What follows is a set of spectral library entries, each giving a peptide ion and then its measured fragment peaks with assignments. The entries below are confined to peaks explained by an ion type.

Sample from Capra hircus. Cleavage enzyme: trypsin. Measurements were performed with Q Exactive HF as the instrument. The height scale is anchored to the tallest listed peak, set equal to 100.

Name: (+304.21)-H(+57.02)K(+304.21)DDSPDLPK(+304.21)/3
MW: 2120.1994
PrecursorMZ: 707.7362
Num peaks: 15
213.087 11 int PD
305.209 16 intact tag
451.315 28 y1
466.298 13 b2²⁺
499.290 20 b1
523.811 40 b3²⁺
548.368 80 y2
581.325 86 b4²⁺
615.835 13 b5-H2O²⁺
624.840 15 b5²⁺
661.451 21 y3
730.880 100 b7²⁺
787.421 15 b8²⁺
1161.640 23 b4
1460.753 21 b7
Confidence: strong
Also possible: (+304.21)-HK(+304.21)D(+57.02)DSPDLPK(+304.21) (very weak)

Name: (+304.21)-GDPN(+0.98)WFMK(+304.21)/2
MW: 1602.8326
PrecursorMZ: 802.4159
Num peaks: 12
159.092 6 W immonium
305.208 16 intact tag
362.230 27 b1
399.163 5 int PN(+0.98)W
451.314 23 y1
477.257 100 b2
582.350 11 y2
689.335 27 b4
729.424 11 y3
875.420 6 b5
915.504 17 y4
1127.585 9 y6
Confidence: very strong